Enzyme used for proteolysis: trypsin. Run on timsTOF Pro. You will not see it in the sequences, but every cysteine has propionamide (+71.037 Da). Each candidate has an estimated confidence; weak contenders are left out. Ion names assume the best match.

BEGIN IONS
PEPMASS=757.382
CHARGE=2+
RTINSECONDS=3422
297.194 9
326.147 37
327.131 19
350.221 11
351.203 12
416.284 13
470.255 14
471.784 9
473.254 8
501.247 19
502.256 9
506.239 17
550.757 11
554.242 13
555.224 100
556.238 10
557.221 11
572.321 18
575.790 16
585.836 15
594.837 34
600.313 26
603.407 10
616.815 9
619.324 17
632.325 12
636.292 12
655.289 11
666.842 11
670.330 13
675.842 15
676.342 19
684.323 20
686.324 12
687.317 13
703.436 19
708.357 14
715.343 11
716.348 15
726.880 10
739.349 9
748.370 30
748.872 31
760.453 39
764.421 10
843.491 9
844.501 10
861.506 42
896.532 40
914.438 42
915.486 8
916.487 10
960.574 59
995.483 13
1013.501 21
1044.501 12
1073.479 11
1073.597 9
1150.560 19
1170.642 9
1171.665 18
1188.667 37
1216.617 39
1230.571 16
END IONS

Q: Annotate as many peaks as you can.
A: 470.255 (y3); 686.324 (y5); 914.438 (y7); 1013.501 (y8); 1150.560 (y9); 575.790 (y9(2+)); 632.325 (y10(2+)); 675.842 (y11(2+)); 501.247 (b4); 600.313 (b5); 715.343 (b6); 1044.501 (b9); 1230.571 (b10); 684.323 (b11(2+)); 995.483 (y8-H2O); 666.842 (y11-H2O(2+)); 473.254 (a4); 572.321 (a5); 748.370 (prec-H2O(2+)); 748.872 (prec-NH3(2+)); 350.221 (internal LHV); 676.342 (y11(2+) 13C)

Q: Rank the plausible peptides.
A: YSLHVDISEWHK 0.99

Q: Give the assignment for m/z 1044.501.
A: The peak at m/z 1044.501 comes from b9, that is, the first 9 residues (YSLHVDISE), charge 1+.

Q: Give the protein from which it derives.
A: Dihydropyrimidinase-related protein 2 (DPYSL2, Q16555), residues 135 to 146.